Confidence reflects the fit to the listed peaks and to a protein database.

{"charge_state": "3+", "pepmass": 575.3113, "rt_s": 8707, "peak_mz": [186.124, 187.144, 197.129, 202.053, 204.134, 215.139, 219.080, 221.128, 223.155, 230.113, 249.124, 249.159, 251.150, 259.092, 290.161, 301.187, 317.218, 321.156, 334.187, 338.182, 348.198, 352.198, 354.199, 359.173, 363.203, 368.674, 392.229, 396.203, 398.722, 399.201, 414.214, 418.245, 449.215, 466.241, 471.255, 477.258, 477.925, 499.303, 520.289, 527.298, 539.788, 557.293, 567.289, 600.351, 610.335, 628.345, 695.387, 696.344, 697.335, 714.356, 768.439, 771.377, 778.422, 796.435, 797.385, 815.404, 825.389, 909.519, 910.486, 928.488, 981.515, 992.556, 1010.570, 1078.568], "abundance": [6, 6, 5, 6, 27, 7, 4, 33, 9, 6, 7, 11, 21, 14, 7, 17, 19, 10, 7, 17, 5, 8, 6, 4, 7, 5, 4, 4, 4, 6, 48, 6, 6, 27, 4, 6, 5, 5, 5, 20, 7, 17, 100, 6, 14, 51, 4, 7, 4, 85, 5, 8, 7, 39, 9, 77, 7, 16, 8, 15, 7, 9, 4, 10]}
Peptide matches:
* YLHLTPALTFTQYR (confident)
Modified residues: none
Molecular formula: C82H122N20O21
Calculated mass: 1722.9093 Da
Explained intensity: 80%
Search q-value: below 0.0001
Organism: Chlorobaculum tepidum
Measured neutral mass: 1722.912 Da
Assigned peaks:
187.144  int(LT-CO)
197.129  int(LT-H2O)
215.139  int(LT)
221.128  int(TF-CO)
223.155  int(LH-CO)
230.113  int(TQ)
249.124  int(TF)
249.159  a2
251.150  int(LH)
321.156  y2-NH3
334.187  int(HLT-H2O)
338.182  y2
352.198  int(HLT)
354.199  b6-H2O²⁺
363.203  b6²⁺
396.203  b3-H2O
398.722  b7²⁺
399.201  y6-H2O²⁺
414.214  b3
449.215  y3-NH3
466.241  y3
499.303  a4
527.298  b4
539.788  y9-H2O²⁺
567.289  y4
600.351  a5
610.335  b5-H2O
628.345  b5
696.344  y5-H2O
697.335  y5-NH3
714.356  y5
768.439  a7
778.422  b7-H2O
796.435  b7
815.404  y6
909.519  b8
910.486  y7-H2O
928.488  y7
981.515  y8-H2O
992.556  b9-H2O
1010.570  b9
1078.568  y9-H2O

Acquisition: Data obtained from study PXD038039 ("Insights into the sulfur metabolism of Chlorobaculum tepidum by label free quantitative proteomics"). The material is from Chlorobaculum tepidum TLS. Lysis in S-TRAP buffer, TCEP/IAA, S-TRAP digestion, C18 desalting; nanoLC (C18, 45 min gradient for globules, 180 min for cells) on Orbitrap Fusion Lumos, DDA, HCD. Experimental condition: material: whole cell lysate; time: 40 hours post incubation. Digestion: trypsin. Spectra were acquired by HCD fragmentation.